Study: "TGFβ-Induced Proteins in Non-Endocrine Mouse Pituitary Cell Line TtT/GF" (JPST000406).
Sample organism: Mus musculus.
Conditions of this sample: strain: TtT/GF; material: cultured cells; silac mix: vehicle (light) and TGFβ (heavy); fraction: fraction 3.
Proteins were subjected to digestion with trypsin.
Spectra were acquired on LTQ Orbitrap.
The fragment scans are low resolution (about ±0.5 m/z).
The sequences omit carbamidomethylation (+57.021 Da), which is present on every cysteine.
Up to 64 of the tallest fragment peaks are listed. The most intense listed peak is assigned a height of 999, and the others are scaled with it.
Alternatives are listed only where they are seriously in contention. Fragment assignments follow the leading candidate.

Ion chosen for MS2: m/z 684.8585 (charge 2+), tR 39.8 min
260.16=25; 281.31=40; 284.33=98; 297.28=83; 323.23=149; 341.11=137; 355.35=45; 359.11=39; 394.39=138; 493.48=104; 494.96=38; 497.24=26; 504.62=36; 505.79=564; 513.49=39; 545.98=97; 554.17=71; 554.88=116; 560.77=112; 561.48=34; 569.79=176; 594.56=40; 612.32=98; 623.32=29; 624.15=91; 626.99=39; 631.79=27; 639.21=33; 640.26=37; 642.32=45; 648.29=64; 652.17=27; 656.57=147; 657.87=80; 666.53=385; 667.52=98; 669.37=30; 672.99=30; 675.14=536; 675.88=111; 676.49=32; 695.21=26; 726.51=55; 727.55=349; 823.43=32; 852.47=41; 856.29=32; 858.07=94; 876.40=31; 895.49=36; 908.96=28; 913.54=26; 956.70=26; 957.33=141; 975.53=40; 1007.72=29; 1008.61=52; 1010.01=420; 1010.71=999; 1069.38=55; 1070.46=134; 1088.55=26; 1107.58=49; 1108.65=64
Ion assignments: {"1010.71": "y9", "505.79": "y9(2+)", "727.55": "y6", "569.79": "y10(2+)", "656.57": "y5", "394.39": "y3", "341.11": "b3-H2O", "675.88": "p-H2O(2+)", "493.48": "y4", "642.32": "b6", "975.53": "b9", "281.31": "y2", "513.49": "b5", "876.40": "b8", "913.54": "y8", "1088.55": "b10"}
Best match: ETQPGEAYVIQK(+6.02), confident, 99%
Formula: C54[13C]6H95N15O21; Theoretical neutral mass: 1367.7028 Da; Share of listed intensity explained: 43%; Species: Mus musculus; Precursor neutral mass: 1367.702 Da